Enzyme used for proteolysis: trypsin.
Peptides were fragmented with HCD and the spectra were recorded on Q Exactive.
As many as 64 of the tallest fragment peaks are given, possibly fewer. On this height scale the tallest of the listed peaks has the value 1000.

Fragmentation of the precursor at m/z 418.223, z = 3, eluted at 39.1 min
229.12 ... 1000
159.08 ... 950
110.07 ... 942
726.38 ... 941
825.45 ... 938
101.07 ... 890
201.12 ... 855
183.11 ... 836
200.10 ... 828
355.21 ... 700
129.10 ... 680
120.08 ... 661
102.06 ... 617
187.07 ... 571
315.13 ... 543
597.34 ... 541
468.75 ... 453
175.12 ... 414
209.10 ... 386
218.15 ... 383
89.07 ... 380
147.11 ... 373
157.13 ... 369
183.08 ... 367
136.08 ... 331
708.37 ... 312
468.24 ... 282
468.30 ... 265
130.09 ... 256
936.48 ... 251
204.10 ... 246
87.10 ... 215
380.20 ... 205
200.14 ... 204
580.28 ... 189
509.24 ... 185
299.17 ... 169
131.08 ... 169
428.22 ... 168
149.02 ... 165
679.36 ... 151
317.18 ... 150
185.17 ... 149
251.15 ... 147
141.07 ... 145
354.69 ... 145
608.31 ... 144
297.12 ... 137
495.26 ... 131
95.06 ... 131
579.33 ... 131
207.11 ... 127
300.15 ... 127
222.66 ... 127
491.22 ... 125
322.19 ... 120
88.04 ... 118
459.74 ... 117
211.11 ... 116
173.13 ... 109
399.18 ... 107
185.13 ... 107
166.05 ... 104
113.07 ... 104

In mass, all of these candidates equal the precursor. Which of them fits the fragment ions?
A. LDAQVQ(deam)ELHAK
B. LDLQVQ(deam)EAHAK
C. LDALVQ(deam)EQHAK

A, which is LDAQVQ(deam)ELHAK.

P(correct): 99%
Peak assignments: 88.04 (Imm-D) | 101.07 (Imm-Q) | 102.06 (Imm-E) | 110.07 (Imm-H) | 129.10 (y1-H2O) | 130.09 (y1-NH3) | 147.11 (y1) | 159.08 (int(DA-CO)) | 187.07 (int(DA)) | 200.10 (int(AQ)) | 200.14 (y2-H2O) | 201.12 (a2) | 209.10 (int(HA)) | 211.11 (b2-H2O) | 218.15 (y2) | 229.12 (b2) | 251.15 (int(LH)) | 299.17 (y5²⁺) | 300.15 (b3) | 315.13 (int(DAQ)) | 322.19 (int(LHA)) | 354.69 (y6-H2O²⁺) | 355.21 (y3) | 380.20 (int(ELH)) | 428.22 (b4) | 468.30 (y4) | 468.75 (y8-NH3²⁺) | 509.24 (int(Q(deam)ELH)) | 579.33 (y5-H2O) | 597.34 (y5) | 708.37 (y6-H2O) | 726.38 (y6) | 825.45 (y7) | 936.48 (y8-NH3)